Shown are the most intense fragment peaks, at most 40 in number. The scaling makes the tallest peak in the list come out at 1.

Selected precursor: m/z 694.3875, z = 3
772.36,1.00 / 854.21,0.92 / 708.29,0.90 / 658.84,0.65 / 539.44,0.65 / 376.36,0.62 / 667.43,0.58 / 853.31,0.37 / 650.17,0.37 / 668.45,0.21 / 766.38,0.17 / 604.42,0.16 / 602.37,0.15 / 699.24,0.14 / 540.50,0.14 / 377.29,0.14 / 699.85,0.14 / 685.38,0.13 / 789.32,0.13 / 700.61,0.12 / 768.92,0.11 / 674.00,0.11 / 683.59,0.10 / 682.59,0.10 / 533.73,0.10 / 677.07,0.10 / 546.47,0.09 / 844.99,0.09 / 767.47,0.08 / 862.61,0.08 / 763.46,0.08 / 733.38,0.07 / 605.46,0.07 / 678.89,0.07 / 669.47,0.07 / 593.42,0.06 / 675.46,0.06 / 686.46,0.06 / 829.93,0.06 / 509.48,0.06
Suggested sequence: K(tmt)YNFQYELVQYK(tmt) [moderate, 75%]
Interpreted peaks:
mz,ion
376.36,y1
377.29,y1 M+1
539.44,y2
540.50,y2 M+1
658.84,b8^2+
667.43,y3
668.45,y3 M+1
708.29,b9^2+
766.38,y4
767.47,y4 M+1
772.36,b10^2+
853.31,b11^2+

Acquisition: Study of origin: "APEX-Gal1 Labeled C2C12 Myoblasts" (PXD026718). The analysed material came from Mus musculus. The sample: strain: C2C12; material: myoblast cells; treatment: APEX-galectin-1 proximity labeling; extract: streptavidin enrichment of biotinylated proteins. Proteins were proteolysed with trypsin. Mass spectrometer: Orbitrap Fusion. Fragmentation method: CID. Fragment masses are of low resolution, good to about 0.5 m/z.